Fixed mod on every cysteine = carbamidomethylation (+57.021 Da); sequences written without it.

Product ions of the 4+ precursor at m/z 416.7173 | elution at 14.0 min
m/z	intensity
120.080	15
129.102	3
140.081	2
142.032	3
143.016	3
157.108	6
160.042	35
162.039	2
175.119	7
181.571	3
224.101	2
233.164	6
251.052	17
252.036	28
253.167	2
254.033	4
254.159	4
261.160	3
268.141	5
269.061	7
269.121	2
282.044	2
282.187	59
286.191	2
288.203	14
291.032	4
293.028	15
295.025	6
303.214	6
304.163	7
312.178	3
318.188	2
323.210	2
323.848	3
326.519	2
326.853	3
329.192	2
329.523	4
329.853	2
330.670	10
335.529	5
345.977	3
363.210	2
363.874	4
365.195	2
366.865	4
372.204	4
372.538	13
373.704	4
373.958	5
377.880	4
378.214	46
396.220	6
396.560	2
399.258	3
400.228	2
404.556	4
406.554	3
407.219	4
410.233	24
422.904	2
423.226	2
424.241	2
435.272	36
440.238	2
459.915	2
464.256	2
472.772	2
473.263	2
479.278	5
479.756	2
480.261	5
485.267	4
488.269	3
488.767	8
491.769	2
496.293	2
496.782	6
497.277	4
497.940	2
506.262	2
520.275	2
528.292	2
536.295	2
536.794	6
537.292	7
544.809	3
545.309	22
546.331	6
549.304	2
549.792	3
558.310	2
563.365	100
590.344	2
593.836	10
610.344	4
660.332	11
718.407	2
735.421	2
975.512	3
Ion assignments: 175.12 (y1 +R); 312.18 (y2 +H); 506.26 (y4 +GH); 660.33 (y6 +PG); 330.67 (y6(2+)); 491.77 (y9(2+) +PPK); 422.90 (y11(3+) +QR); 497.94 (y13(3+) +PQ); 373.70 (y13(4+)); 157.11 (y1-H2O); 373.96 (y13(4+) 13C)
ID: DGPQQRPPKPGGHHR
Estimated confidence: strong
Alternatives: -
Mods: none
Elemental formula: C70H110N28O20
Precursor error: -3.0 ppm
Cleavages seen: 7 of 14
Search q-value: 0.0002
Source protein: Proline-rich protein 4 (PRR4, Q16378)
Location: 67-81
Observed mass: 1662.840 Da
Residues the ladder does not order: D1-G2, P3-Q4, Q5-R6, P7-K9, P10-G11, G12-H13

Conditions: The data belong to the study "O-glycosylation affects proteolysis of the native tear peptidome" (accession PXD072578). organism=Homo sapiens. Experimental condition: material: tear fluid; extract: endogenous peptides (10 kDa filtrate). Take into account that no protease digestion was applied to these peptides. MS2 spectra: HCD, acquired on Orbitrap Eclipse.